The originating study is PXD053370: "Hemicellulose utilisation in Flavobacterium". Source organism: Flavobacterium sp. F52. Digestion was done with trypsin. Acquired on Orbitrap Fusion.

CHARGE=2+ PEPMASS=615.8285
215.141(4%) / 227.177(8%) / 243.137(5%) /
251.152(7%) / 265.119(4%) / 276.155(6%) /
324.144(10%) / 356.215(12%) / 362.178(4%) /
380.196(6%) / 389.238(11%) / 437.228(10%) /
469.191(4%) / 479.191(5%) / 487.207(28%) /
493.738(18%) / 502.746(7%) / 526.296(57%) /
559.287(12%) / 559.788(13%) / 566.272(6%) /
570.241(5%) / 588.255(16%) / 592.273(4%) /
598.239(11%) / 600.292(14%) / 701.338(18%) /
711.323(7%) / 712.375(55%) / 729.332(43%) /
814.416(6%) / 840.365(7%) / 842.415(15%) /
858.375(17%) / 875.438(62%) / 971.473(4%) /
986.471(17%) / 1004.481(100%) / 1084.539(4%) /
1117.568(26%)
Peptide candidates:
- LLEYWHIEK (almost certain)
PTMs: none | Formula: C60H87N13O15 | Monoisotopic mass: 1229.6445 Da | Precursor mass error: -1.6 ppm | Share of listed intensity explained: 75% | Residues the ladder does not order: none
Labelled peaks:
215.141(4%) ? / 227.177(8%) b2 / 243.137(5%) ? /
251.152(7%) ? / 265.119(4%) ? / 276.155(6%) y2 /
324.144(10%) WH internal / 356.215(12%) b3 / 362.178(4%) ? /
380.196(6%) ? / 389.238(11%) y3 / 437.228(10%) WHI internal /
469.191(4%) ? / 479.191(5%) EYW internal / 487.207(28%) YWH internal /
493.738(18%) y7-H2O(2+) / 502.746(7%) y7(2+) / 526.296(57%) y4 /
559.287(12%) y8(2+) / 559.788(13%) y8(2+) isotope / 566.272(6%) WHIE internal /
570.241(5%) ? / 588.255(16%) ? / 592.273(4%) LEYW internal /
598.239(11%) ? / 600.292(14%) YWHI internal / 701.338(18%) ? /
711.323(7%) ? / 712.375(55%) y5 / 729.332(43%) ? /
814.416(6%) ? / 840.365(7%) ? / 842.415(15%) b6 /
858.375(17%) ? / 875.438(62%) y6 / 971.473(4%) ? /
986.471(17%) y7-H2O / 1004.481(100%) y7 / 1084.539(4%) b8 /
1117.568(26%) y8